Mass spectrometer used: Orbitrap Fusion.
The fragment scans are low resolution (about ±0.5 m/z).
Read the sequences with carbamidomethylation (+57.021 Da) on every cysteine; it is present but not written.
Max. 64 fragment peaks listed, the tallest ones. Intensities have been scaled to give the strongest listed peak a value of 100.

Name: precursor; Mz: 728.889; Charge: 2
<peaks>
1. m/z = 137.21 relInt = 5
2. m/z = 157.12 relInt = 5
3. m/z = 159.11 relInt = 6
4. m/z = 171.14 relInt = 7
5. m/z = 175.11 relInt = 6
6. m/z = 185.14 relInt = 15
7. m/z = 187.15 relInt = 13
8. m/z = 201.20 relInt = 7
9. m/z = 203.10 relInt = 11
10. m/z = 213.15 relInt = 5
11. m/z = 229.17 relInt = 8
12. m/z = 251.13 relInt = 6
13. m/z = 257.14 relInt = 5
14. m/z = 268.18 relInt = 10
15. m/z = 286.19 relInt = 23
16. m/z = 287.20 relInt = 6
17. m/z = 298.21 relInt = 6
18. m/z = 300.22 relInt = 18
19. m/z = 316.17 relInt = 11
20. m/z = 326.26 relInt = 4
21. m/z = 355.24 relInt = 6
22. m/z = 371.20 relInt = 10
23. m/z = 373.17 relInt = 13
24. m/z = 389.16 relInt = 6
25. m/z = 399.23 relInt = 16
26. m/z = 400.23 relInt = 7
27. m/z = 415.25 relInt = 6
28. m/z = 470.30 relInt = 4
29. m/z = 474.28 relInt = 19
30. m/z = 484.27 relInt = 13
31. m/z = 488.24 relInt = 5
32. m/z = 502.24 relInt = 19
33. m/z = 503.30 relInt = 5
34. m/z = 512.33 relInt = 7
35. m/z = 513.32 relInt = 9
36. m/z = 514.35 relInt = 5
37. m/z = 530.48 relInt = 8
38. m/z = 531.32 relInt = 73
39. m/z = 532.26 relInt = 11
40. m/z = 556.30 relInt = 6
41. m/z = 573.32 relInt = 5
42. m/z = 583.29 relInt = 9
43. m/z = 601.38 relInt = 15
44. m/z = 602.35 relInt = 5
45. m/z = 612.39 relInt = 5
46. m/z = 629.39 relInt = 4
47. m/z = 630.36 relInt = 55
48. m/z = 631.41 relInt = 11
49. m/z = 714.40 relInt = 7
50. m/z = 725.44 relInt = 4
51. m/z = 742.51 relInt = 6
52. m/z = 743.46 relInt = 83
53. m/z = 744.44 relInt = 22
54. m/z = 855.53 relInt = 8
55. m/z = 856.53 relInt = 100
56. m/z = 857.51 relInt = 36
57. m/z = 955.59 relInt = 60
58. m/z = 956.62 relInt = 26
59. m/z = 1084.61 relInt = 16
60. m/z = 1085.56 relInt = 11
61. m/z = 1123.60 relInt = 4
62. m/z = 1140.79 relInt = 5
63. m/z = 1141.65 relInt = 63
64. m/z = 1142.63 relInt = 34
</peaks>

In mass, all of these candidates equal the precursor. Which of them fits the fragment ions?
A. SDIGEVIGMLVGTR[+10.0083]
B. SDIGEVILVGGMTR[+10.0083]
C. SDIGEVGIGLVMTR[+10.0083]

Answer B: SDIGEVILVGGMTR[+10.0083].

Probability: 99%
Labelled peaks: 175.11 a2; 185.14 y1; 203.10 b2; 268.18 y2-H2O; 286.19 y2; 298.21 b3-H2O; 316.17 b3; 355.24 b4-H2O; 373.17 b4; 399.23 y3-H2O; 474.28 y4; 484.27 b5-H2O; 502.24 b5; 503.30 b5 13C; 513.32 y5-H2O; 531.32 y5; 532.26 y5 13C; 573.32 a6; 583.29 b6-H2O; 601.38 b6; 602.35 b6 13C; 612.39 y6-H2O; 630.36 y6; 631.41 y6 13C; 714.40 b7; 725.44 y7-H2O; 743.46 y7; 744.44 y7 13C; 856.53 y8; 857.51 y8 13C; 955.59 y9; 956.62 y9 13C; 1084.61 y10; 1085.56 y10 13C; 1123.60 y11-H2O; 1141.65 y11; 1142.63 y11 13C